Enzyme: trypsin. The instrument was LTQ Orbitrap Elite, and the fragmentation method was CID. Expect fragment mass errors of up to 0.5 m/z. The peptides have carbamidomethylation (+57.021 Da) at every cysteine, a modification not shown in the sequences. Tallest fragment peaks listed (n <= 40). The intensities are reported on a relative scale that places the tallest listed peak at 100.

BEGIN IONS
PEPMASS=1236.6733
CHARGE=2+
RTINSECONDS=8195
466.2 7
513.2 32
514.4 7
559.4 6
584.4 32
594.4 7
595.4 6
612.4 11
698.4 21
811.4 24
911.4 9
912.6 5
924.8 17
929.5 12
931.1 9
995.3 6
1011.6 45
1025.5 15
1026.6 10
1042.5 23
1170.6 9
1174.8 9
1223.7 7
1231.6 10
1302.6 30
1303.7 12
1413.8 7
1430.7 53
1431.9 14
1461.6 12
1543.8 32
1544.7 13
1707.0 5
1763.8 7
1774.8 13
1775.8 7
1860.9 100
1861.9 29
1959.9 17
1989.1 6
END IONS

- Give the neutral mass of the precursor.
  2471.332 Da = 2 × (m/z − 1.00728).

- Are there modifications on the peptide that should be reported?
  None to report.

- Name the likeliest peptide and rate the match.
  - ELLQQPGYIQAGYSLLNAPVAAR (99%)

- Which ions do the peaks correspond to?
  * 466.2 = b4-H2O
* 513.2 = y5
* 514.4 = y5 isotope
* 584.4 = y6
* 594.4 = b5-H2O
* 612.4 = b5
* 698.4 = y7
* 811.4 = y8
* 911.4 = b8-H2O
* 924.8 = y9
* 929.5 = b8
* 931.1 = y18++
* 995.3 = y19++
* 1011.6 = y10
* 1025.5 = b9-NH3
* 1026.6 = b9-NH3 isotope
* 1042.5 = b9
* 1170.6 = b10
* 1174.8 = y11
* 1223.7 = b11-H2O
* 1231.6 = y12
* 1302.6 = y13
* 1303.7 = y13 isotope
* 1413.8 = y14-NH3
* 1430.7 = y14
* 1431.9 = y14 isotope
* 1461.6 = b13
* 1543.8 = y15
* 1544.7 = y15 isotope
* 1707.0 = y16
* 1763.8 = y17
* 1774.8 = b16
* 1775.8 = b16 isotope
* 1860.9 = y18
* 1861.9 = y18 isotope
* 1959.9 = b18
* 1989.1 = y19

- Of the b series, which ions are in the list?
  b5, b8, b9, b10, b13, b16 and b18.

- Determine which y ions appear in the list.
  y5, y6, y7, y8, y9, y10, y11, y12, y13, y14, y15, y16, y17, y18 and y19.

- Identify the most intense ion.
  Peak m/z 1860.9 -> y18: the last 18 residues (PGYIQAGYSLLNAPVAAR), charge 1+.

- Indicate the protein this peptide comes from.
  Selenocysteine-specific elongation factor (selB, P14081), residues 396 to 418.